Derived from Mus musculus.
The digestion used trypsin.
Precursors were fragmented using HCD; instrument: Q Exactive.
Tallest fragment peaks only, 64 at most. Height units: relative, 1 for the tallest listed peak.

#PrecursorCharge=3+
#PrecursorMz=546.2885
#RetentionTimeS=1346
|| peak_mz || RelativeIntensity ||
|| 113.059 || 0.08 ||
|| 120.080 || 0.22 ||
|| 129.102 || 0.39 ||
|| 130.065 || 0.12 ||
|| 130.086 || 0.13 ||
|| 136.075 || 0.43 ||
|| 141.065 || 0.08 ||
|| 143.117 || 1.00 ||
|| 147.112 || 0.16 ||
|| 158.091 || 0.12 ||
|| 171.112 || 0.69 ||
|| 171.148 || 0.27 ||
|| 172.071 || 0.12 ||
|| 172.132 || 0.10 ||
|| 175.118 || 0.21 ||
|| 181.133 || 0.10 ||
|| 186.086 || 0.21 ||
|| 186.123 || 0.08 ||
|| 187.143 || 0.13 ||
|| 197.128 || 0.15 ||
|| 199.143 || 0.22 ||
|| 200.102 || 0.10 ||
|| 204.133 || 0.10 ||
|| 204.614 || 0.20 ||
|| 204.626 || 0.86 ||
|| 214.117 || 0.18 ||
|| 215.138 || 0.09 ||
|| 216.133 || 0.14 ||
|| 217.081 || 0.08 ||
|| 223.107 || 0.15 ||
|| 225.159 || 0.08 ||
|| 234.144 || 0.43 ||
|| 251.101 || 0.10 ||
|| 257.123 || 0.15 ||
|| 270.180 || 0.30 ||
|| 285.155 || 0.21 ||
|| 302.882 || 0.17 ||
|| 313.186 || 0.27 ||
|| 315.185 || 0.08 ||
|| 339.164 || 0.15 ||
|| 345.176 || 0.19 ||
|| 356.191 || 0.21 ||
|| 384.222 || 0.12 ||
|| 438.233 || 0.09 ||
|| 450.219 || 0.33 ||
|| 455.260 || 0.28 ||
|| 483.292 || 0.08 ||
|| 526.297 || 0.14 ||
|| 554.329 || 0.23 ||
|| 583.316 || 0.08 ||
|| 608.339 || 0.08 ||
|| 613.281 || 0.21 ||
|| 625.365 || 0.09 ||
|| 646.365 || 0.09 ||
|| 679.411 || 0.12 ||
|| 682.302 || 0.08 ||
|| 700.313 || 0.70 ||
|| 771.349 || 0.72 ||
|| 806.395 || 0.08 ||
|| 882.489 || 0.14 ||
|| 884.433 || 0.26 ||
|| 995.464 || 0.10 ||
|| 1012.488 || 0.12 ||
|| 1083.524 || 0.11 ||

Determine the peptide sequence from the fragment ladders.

For the precursor at m/z 546.2885 in charge state 3+, the neutral mass is 1635.844 Da.

y ladder, starting at 19.018 for water plus a proton, read from the C-terminus:
y1 147.112: +128.094 = K
y2 234.144: +87.032 = S
y4 450.219: +216.075 = a mass that would fit D + T, or E + S
y5 613.281: +163.062 = Y
y6 700.313: +87.032 = S
y7 771.349: +71.036 = A
y8 884.433: +113.084 = L/I
y9 1012.488: +128.055 = Q
y10 1083.524: +71.036 = A
From the final y ion to the whole peptide (MH+): 553.33 = a gap, not read here

Reading the b ions from the N-terminus, with a proton (1.007) as the start:
b2 171.112: +170.105 = a mass that would fit A + V, or G + L/I
b3 270.180: +99.068 = V
b5 483.292: +213.112 = a mass that would fit G + R, or N + V
b6 554.329: +71.037 = A
b7 625.365: +71.036 = A

What the steps support is <170.105>V<213.112>AAQLASY<216.075>SK; they leave the rest open. Leu and Ile weigh the same, so both are written L.

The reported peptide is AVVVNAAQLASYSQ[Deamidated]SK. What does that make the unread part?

170.105: AV, 170.106 by calculation
213.112: VN, 213.111 by calculation
216.075: SQ[Deamidated], 216.075 by calculation
Total: 1635.847 Da calculated, 1635.844 Da from the precursor.

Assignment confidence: 0.98
Labelled peaks:
y(1)-18	129.102
y(1)-17	130.086
imm. Y	136.075
a(2)	143.117
y(1)	147.112
int(NA-28)	158.091
b(2)	171.112
int(VV-28)	171.148
int(NA)	186.086
int(VN-28)	186.123
int(VV)	199.143
int(AQ)	200.102
int(VN)	214.117
y(2)-18	216.133
int(SQ[Deamidated])	217.081
int(SY-28)	223.107
y(2)	234.144
int(SY)	251.101
int(NAA)	257.123
b(3)	270.180
int(VNA)	285.155
int(VVN)	313.186
y(3)-18	345.176
int(VNAA)	356.191
int(VVNA)	384.222
y(4)	450.219
b(5)	483.292
b(6)	554.329
b(7)-17	608.339
y(5)	613.281
b(7)	625.365
y(6)-18	682.302
y(6)	700.313
y(7)	771.349
y(8)	884.433
y(9)-17	995.464
y(9)	1012.488
y(10)	1083.524